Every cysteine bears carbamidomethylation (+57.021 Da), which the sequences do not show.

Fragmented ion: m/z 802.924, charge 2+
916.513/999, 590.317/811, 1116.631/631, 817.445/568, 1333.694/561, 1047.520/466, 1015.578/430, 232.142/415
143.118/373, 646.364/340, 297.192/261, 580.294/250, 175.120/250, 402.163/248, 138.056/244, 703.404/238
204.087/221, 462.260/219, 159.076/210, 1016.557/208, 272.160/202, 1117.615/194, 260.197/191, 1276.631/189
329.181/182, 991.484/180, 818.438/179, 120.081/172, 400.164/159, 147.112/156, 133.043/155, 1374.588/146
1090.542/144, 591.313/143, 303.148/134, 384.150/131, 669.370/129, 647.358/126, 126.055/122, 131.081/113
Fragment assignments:
147.112,y1 +K
260.197,y2 +L
462.260,y4 +SD
590.317,y6 +GA
703.404,y7 +I
817.445,y8 +N
916.513,y9 +V
1015.578,y10 +V
1116.631,y11 +T
1333.694,y13 +GC
159.076,b2 +SA
272.160,b3 +I
329.181,b4 +G
131.081,a2
133.043,Imm-C(cam)
Potential peptides:
#1 SAIGCTVVNIGASDLK (confident, 99%)
PTMs: only the fixed ones
Calculated mass: 1603.8240 Da
Explained intensity: 51%
Observed mass: 1603.833 Da
Stretches of unproven order: S1-A2, G11-A12, S13-D14

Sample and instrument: Species of origin: Homo sapiens. The sample: material: colorectal tissue, microdissected cells (FFPE); clinical group: cancer. Fragmentation method: HCD.